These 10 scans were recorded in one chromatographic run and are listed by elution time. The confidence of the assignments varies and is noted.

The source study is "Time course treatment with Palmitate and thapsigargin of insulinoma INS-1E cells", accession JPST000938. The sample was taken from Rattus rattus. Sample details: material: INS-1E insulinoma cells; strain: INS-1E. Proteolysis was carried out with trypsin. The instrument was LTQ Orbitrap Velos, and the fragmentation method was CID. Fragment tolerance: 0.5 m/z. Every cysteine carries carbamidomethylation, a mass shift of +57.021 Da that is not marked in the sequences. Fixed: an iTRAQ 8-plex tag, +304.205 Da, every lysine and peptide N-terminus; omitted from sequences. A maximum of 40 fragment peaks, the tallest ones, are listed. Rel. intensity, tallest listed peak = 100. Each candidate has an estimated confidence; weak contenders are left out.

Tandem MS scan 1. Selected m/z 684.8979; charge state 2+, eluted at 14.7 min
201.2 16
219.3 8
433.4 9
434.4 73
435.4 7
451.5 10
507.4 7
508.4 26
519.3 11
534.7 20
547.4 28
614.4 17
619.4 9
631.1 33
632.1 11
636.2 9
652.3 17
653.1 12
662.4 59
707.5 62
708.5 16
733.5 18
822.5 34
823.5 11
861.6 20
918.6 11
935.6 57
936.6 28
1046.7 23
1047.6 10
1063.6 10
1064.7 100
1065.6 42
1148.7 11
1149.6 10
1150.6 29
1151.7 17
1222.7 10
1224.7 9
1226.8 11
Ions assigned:
434.4 → b1
707.5 → y4
662.4 → b3
935.6 → y6
822.5 → y5
547.4 → b2
936.6 → y6 M+1
508.4 → y2
861.6 → b5
733.5 → b4
708.5 → y4 M+1
918.6 → b6
519.3 → a2
823.5 → y5 M+1
451.5 → y1
619.4 → y3-NH3
433.4 → y1-H2O
435.4 → b1 M+1
Peptide: EIDAQGK [confident]
Precursor mass error: -4.2 ppm
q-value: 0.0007
Neutral mass: 1367.781 Da

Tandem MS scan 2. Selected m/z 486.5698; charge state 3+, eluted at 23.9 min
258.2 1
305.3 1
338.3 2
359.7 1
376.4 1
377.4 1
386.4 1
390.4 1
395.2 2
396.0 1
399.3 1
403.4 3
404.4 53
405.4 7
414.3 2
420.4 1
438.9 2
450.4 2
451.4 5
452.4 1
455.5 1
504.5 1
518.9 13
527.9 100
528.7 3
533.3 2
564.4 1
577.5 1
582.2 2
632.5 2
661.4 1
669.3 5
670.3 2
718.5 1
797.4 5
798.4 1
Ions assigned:
527.9 → y9++
404.4 → b1
518.9 → y9-H2O++
405.4 → b1 M+1
669.3 → y5
797.4 → y7
582.2 → y4
395.2 → b5++
670.3 → y5 M+1
798.4 → y7 M+1
Peptide: VPCGASDEYR [confident]
Precursor mass error: -3.3 ppm
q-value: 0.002
Neutral mass: 1456.688 Da

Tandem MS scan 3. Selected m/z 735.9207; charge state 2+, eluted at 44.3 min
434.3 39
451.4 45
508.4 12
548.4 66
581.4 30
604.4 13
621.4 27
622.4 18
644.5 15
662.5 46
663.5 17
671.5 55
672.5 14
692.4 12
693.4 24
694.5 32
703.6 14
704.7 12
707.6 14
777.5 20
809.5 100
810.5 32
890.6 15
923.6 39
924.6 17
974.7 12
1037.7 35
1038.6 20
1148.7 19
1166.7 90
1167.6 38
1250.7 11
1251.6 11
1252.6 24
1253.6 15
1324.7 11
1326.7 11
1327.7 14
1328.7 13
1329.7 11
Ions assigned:
809.5 → b4
548.4 → y2
662.5 → y3
451.4 → y1
923.6 → b5
434.3 → b1
1037.7 → y6
694.5 → b3
810.5 → b4 M+1
581.4 → b2
1038.6 → y6 M+1
777.5 → y4
924.6 → b5 M+1
663.5 → y3 M+1
890.6 → y5
644.5 → y3-H2O
Peptide: EFIDNPK [confident]
Precursor mass error: -4.8 ppm
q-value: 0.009
Neutral mass: 1469.827 Da

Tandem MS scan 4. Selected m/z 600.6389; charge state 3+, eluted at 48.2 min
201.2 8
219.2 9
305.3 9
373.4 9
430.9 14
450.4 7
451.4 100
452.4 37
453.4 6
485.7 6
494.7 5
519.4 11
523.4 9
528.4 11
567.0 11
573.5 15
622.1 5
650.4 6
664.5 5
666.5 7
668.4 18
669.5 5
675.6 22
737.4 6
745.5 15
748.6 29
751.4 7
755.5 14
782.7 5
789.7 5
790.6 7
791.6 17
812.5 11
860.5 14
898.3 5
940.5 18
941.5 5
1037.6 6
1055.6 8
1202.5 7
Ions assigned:
451.4 → y1
675.6 → b9++
668.4 → b3
940.5 → b6
745.5 → y3
755.5 → b4
860.5 → y4
430.9 → y4++
528.4 → b7++
812.5 → b5
567.0 → y7++
519.4 → b7-H2O++
523.4 → y6++
373.4 → y3++
1055.6 → b7
1202.5 → b8
650.4 → b3-H2O
1037.6 → b7-H2O
737.4 → b4-H2O
669.5 → b3 M+1
494.7 → y5++
941.5 → b6 M+1
Peptide: FESSGQDM(+15.99)FK [confident]
Precursor mass error: -4.0 ppm
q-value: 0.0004
Neutral mass: 1798.895 Da

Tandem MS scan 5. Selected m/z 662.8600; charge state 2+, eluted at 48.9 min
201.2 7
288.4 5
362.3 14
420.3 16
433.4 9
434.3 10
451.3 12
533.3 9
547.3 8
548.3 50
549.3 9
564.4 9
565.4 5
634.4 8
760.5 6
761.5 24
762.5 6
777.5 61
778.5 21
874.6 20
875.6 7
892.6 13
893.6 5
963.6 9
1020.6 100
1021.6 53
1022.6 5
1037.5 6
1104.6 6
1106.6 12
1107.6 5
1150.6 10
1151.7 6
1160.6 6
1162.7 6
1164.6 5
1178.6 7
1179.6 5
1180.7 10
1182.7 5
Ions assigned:
777.5 → y6
548.3 → b3
761.5 → b5
778.5 → y6 M+1
874.6 → b6
362.3 → b1
892.6 → y7
451.3 → y3
434.3 → y3-NH3
1150.6 → b8
549.3 → b3 M+1
433.4 → b2
564.4 → y4
963.6 → y8
634.4 → a4
547.3 → y4-NH3
760.5 → y6-NH3
1151.7 → b8 M+1
762.5 → b5 M+1
893.6 → y7 M+1
Peptide: GADNVIFER [confident]
Precursor mass error: -2.7 ppm
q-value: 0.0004
Neutral mass: 1323.705 Da

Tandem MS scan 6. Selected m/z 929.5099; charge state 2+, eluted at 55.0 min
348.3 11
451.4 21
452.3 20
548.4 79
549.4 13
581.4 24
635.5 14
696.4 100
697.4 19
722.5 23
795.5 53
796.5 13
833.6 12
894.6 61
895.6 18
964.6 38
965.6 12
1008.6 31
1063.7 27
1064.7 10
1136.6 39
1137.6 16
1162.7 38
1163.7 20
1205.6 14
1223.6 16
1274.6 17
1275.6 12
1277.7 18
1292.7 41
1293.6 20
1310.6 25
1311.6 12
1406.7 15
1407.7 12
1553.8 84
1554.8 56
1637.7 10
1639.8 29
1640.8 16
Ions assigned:
696.4 → b3
548.4 → y2
894.6 → b5
795.5 → b4
1292.7 → b9-H2O
1136.6 → b7
1162.7 → y8
964.6 → y6
1008.6 → b6
1063.7 → y7
1310.6 → b9
581.4 → b2
722.5 → y4
451.4 → y1
1293.6 → b9-H2O M+1
452.3 → b1
1163.7 → y8 M+1
697.4 → b3 M+1
895.6 → b5 M+1
1277.7 → y9
1137.6 → b7 M+1
1223.6 → b8
1406.7 → y10
635.5 → y3
1205.6 → b8-H2O
549.4 → y2 M+1
796.5 → b4 M+1
1311.6 → b9 M+1
833.6 → y5-NH3
965.6 → y6 M+1
1064.7 → y7 M+1
Peptide: FEDVVNQSSPK [confident]
Precursor mass error: -2.2 ppm
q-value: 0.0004
Neutral mass: 1857.005 Da

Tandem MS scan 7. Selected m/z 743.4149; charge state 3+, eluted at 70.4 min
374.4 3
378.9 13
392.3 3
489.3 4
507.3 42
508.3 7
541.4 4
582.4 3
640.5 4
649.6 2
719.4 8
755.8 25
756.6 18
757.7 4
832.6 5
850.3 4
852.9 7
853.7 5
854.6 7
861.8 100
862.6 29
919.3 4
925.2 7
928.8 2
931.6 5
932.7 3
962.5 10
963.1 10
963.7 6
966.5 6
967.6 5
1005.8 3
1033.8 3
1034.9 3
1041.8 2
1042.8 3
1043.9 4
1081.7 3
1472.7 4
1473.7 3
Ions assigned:
861.8 → y15++
507.3 → b2
755.8 → y13++
756.6 → y6
378.9 → y6++
719.4 → b4
854.6 → y7-NH3
508.3 → b2 M+1
832.6 → b5
931.6 → b6
489.3 → b2-H2O
1472.7 → b11
757.7 → y6 M+1
919.3 → y16++
1473.7 → b11 M+1
392.3 → b1
932.7 → b6 M+1
1081.7 → y9-NH3
649.6 → y11++
Peptide: SDPDLVAQNIDVVLNRR [probable]
Precursor mass error: +0.1 ppm
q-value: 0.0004
Neutral mass: 2227.223 Da

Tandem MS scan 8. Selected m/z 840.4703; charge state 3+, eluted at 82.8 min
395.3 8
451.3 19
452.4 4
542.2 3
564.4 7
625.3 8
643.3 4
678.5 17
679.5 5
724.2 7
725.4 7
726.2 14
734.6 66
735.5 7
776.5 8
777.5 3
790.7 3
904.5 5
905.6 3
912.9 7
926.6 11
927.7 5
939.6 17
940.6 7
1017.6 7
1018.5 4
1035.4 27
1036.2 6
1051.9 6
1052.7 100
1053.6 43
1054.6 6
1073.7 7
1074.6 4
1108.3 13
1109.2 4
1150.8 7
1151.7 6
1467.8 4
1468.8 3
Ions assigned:
1052.7 → b7
734.6 → y10++
1053.6 → b7 M+1
1035.4 → b16++
451.3 → y1
678.5 → y3
939.6 → b6
926.6 → y5
776.5 → b5
1073.7 → y6
564.4 → y2
940.6 → b6 M+1
1051.9 → y16++
927.7 → y5 M+1
452.4 → y1 M+1
1467.8 → y10
1074.6 → y6 M+1
1468.8 → y10 M+1
777.5 → b5 M+1
Peptide: LGDSVYLPPEAFTFNIK [confident]
Precursor mass error: -1.7 ppm
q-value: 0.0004
Neutral mass: 2518.389 Da

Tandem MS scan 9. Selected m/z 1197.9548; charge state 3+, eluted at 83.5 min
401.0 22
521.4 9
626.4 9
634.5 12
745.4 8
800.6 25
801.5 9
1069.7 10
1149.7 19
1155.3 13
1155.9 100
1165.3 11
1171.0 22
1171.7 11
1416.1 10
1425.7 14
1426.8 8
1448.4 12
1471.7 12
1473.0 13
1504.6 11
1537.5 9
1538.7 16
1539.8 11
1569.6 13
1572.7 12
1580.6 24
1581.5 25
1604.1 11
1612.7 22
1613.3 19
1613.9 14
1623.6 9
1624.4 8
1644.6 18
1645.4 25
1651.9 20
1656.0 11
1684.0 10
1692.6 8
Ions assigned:
800.6 → y6
401.0 → y6++
1651.9 → b12
1538.7 → b11
1425.7 → b10
634.5 → b3
1539.8 → b11 M+1
1069.7 → b7
521.4 → b2
801.5 → y6 M+1
1426.8 → b10 M+1
Peptide: SELSSNFEQVILGM(+15.99)M(+15.99)TPTVLYDVQELRR [probable]
Precursor mass error: +4.4 ppm
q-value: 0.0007
Neutral mass: 3590.843 Da

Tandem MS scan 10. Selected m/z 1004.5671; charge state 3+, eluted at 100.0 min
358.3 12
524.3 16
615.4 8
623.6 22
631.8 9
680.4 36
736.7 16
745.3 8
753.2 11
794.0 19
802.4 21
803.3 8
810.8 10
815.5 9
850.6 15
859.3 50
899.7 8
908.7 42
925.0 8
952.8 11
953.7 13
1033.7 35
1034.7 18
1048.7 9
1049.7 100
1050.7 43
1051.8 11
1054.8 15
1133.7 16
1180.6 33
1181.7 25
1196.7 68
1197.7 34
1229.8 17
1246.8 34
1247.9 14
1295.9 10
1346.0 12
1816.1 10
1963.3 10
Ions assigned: none made
Peptide: unassigned
Neutral mass: 3010.679 Da